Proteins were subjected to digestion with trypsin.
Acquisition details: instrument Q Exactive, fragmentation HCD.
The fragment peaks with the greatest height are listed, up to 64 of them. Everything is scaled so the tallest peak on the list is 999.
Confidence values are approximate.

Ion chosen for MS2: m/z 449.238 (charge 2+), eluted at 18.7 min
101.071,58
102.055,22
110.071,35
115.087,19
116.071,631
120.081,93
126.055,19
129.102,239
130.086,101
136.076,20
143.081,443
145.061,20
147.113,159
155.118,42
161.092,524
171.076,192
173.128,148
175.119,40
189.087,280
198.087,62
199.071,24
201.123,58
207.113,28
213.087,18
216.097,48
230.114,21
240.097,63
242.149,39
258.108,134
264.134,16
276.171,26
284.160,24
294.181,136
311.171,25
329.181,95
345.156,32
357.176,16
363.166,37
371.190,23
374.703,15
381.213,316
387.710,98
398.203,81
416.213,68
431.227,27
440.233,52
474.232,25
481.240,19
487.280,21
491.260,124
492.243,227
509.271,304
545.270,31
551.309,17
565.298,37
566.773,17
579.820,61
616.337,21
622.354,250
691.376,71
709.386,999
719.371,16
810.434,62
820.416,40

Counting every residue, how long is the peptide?
Peptide length = 8 residues.

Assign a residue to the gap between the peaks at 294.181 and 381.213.
The observed gap, 87.032, agrees with the residue mass of serine (S), 87.032.

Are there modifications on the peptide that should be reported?
No.

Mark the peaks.
immonium Q 101.071
immonium F 120.081
y1-H2O 129.102
y1-NH3 130.086
y1 147.113
a2 161.092
b2-H2O 171.076
int(SI-CO) 173.128
b2 189.087
int(QS-H2O) 198.087
int(SI) 201.123
int(QS) 216.097
int(IQ) 242.149
b3-H2O 258.108
y2-H2O 276.171
y2 294.181
int(SIQ-H2O) 311.171
int(SIQ) 329.181
int(QSF-H2O) 345.156
int(QSF) 363.166
b4-H2O 371.190
y3 381.213
int(SIQS) 416.213
precursor-H2O²⁺ 440.233
y4-H2O 491.260
y4-NH3 492.243
y4 509.271
y5 622.354
y6-H2O 691.376
y6 709.386
y7 810.434

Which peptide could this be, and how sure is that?
STSIQSFK (near certain, 99%)

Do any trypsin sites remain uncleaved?
None were missed.

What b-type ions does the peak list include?
b2.

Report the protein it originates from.
Plastin-3 (PLS3, P13797), residues 538 to 545.

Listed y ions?
y1, y2, y3, y4, y5, y6 and y7.